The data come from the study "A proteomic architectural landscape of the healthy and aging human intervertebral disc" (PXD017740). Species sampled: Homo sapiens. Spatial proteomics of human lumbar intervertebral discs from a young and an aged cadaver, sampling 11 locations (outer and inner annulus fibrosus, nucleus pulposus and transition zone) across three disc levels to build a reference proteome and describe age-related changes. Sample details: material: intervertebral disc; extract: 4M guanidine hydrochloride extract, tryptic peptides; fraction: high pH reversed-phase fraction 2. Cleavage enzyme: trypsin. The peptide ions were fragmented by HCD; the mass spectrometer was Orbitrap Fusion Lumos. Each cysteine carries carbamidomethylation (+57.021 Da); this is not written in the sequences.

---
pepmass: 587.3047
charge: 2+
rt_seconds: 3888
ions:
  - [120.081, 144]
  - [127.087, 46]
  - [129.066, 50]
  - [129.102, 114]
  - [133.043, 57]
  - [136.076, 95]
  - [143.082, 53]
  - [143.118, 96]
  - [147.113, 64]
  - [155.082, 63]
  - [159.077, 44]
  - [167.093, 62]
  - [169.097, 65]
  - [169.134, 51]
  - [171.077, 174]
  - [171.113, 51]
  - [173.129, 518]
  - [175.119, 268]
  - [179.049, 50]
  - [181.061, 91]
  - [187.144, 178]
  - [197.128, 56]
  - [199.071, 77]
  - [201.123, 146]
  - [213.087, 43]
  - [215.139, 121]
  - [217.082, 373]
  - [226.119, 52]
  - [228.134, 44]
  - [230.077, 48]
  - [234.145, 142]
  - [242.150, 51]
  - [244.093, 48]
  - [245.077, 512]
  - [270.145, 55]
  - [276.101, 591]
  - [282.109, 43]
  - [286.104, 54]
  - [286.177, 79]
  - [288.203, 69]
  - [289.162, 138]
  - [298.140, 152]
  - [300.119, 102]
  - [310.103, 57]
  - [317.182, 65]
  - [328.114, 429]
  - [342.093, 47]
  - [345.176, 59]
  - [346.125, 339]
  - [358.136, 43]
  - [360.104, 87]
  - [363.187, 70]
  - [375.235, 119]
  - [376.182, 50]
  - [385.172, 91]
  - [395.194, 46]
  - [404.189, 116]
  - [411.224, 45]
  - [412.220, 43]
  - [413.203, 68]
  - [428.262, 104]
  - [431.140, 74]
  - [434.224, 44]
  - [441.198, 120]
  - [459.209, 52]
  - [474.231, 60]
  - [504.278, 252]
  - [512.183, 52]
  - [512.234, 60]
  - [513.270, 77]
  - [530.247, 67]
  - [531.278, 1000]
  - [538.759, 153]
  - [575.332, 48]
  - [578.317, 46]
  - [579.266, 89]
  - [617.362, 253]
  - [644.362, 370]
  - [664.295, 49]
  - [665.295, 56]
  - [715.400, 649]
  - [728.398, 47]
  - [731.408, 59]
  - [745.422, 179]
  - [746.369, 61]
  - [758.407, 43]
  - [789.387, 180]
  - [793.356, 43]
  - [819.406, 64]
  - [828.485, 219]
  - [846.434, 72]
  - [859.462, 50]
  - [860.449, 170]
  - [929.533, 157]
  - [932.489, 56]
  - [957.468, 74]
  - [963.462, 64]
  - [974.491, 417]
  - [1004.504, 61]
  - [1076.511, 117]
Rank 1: N[Deamidated]ETLALPAESK, 99%
Formula: C50H84N12O20
Monoisotopic mass: 1172.5925 Da
Backbone bonds with an ion: 9 of 10
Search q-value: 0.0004
Protein: Target of Nesh-SH3 (ABI3BP, Q7Z7G0)
Protein's organism: Homo sapiens
Precursor neutral mass: 1172.595 Da
Matched peaks: y1 = 147.113 | y2 = 234.145 | y3 = 363.187 | y4 = 434.224 | y5 = 531.278 | y6 = 644.362 | y7 = 715.400 | y8 = 828.485 | y9 = 929.533 | b2 = 245.077 | b3 = 346.125 | b4 = 459.209 | b5 = 530.247 | y1-H2O = 129.102 | y3-H2O = 345.176 | y5-H2O = 513.270 | b3-H2O = 328.114 | b4-H2O = 441.198 | b5-H2O = 512.234 | a2 = 217.082 | internal TLA = 286.177 | internal PAE = 298.140 | internal PAES = 385.172 | internal LPAE = 411.224